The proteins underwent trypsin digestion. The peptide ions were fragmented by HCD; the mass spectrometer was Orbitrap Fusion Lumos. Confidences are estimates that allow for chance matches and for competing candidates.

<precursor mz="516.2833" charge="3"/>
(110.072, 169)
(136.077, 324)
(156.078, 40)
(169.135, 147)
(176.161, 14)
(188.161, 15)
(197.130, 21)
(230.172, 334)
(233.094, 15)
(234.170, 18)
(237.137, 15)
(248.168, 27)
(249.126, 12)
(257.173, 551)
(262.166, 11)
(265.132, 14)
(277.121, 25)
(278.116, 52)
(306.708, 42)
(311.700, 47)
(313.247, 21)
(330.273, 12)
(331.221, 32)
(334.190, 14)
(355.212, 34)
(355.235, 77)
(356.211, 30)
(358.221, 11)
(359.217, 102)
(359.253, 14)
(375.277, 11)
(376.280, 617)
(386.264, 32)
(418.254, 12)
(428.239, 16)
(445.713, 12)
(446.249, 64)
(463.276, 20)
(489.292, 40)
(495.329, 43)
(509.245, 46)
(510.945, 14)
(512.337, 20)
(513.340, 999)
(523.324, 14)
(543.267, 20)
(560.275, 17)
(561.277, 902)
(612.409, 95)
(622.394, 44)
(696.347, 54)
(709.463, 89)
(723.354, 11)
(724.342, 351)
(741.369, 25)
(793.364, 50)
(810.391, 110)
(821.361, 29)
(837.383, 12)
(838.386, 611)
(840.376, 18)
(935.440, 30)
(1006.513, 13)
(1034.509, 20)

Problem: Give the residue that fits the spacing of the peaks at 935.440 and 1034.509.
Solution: The difference is 99.069, which corresponds to valine (V), residue mass 99.068.

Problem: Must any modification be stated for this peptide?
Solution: Yes, namely a TMT 6/10/11-plex tag on the N-terminus and a TMT 6/10/11-plex tag on K9.

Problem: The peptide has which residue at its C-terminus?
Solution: Lysine [K].

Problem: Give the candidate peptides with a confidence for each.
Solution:
1. (tmt)-ESDYNPVHK(tmt), secure

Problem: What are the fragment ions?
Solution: Imm-H (110.072); Imm-Y (136.077); internal PV-CO (169.135); internal PV (197.130); tag ion (230.172); internal VH (237.137); y(2)²⁺ (257.173); internal YN (278.116); y(3)²⁺ (306.708); a(1) (331.221); internal PVH (334.190); y(4)²⁺ (355.235); b(1) (359.217); y(1)-NH3 (359.253); y(1) (376.280); a(2) (418.254); b(2)-H2O (428.239); b(2) (446.249); y(2)-H2O (495.329); y(2) (513.340); b(3)-H2O (543.267); b(3) (561.277); y(3) (612.409); a(4) (696.347); y(4) (709.463); b(4) (724.342); a(5) (810.391); b(5)-NH3 (821.361); b(5) (838.386); b(6) (935.440); a(7) (1006.513); b(7) (1034.509)

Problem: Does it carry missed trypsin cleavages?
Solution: The peptide contains none.

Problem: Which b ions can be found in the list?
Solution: b1, b2, b3, b4, b5, b6 and b7.